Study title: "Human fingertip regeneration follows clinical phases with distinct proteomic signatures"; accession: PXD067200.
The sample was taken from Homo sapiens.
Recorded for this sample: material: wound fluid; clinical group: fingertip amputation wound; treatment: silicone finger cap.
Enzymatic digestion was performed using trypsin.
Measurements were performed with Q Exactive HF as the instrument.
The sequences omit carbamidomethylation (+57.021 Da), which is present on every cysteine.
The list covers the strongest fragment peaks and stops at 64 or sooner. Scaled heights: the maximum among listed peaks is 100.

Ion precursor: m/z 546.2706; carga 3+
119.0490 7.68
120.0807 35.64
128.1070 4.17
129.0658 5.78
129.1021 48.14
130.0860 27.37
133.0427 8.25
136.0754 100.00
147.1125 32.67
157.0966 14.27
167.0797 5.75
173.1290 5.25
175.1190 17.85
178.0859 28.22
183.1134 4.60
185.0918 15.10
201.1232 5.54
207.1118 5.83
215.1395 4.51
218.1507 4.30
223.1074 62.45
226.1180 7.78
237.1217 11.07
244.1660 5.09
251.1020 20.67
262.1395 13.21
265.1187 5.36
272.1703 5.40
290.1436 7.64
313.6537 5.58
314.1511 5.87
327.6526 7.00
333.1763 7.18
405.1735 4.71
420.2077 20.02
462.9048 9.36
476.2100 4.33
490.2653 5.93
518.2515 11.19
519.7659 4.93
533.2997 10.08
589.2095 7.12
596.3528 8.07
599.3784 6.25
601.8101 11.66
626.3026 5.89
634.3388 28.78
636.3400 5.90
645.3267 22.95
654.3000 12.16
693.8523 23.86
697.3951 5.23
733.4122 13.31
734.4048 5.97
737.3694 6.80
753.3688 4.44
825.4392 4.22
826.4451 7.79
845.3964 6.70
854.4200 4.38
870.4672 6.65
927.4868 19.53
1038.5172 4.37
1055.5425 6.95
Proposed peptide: YSPSFQGHVTISADK, 99%
Modified residues: none
Elemental formula: C73H109N19O24
Monoisotopic mass: 1635.7893 Da
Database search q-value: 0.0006
From protein: Immunoglobulin heavy variable 5-10-1 (IGHV5-10-1, A0A0J9YXX1)
Position in protein: 79-93
Organism: Homo sapiens
Peptide ends: one end was not made by the enzyme
Residues whose order the peaks leave open: T10-I11
Annotated peaks:
120.0807: F immonium
129.1021: y1-H2O
130.0860: y1-NH3
136.0754: Y immonium
147.1125: y1
157.0966: internal-SP-CO
167.0797: internal-SP-H2O
173.1290: internal-VT-CO
183.1134: internal-VT-H2O
185.0918: internal-SP
201.1232: internal-VT
215.1395: internal-TI
223.1074: a2
251.1020: b2
262.1395: y2
333.1763: y3
420.2077: y4
462.9048: y13³⁺
519.7659: y10-NH3²⁺
601.8101: y11²⁺
634.3388: y6
645.3267: y12²⁺
654.3000: internal-PSFQGH
693.8523: y13²⁺
733.4122: y7
737.3694: y14²⁺
870.4672: y8
927.4868: y9
1038.5172: y10-NH3
1055.5425: y10